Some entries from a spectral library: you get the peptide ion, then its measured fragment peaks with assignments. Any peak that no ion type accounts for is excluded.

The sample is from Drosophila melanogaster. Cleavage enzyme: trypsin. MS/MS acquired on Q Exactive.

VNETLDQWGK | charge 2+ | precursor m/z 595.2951
```text
102.056,149 <imm(E)>
129.102,539 <y1-H2O>
130.086,166 <y1-NH3>
147.113,330 <y1>
186.124,335 <a2>
197.092,405 <b2-NH3>
204.135,455 <y2>
214.118,901 <b2>
343.161,154 <b3>
390.214,705 <y3>
518.268,218 <y4>
539.279,207 <b5-H2O>
557.291,579 <b5>
633.295,999 <y5>
746.393,712 <y6>
847.428,965 <y7>
958.459,196 <y8-H2O>
959.448,191 <y8-NH3>
976.463,492 <y8>
```
Confidence: 0.99